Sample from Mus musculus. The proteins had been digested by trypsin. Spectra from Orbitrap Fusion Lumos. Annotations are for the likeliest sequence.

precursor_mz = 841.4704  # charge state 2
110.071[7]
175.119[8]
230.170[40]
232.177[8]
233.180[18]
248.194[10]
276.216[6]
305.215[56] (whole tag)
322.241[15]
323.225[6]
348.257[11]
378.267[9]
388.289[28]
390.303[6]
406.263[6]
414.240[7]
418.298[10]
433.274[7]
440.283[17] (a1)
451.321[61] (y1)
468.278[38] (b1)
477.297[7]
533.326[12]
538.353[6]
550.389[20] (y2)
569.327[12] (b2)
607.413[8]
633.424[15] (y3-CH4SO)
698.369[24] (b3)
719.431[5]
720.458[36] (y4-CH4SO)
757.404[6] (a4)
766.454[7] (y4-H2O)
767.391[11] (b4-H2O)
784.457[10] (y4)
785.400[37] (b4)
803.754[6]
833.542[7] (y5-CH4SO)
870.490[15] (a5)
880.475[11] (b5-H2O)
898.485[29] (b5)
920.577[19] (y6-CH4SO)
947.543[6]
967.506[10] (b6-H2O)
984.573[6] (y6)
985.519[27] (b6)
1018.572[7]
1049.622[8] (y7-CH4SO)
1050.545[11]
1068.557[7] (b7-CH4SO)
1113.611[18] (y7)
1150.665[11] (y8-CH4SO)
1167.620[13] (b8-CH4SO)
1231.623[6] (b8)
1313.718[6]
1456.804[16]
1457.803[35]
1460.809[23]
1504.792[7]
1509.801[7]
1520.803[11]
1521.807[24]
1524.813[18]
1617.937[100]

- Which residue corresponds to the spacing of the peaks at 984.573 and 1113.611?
  The residue matching the gap of 129.038 is glutamate (E), residue mass 129.043.

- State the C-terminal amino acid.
  That is lysine (K).

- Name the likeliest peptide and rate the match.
  1) [TMTpro]-YTESISM[Oxidation]VK[TMTpro] 0.99

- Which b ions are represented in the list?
  b1, b2, b3, b4, b5, b6 and b8.

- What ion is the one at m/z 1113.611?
  Ion y7 is the peak at m/z 1113.611: the last 7 residues (ESISMVK), charge 1+.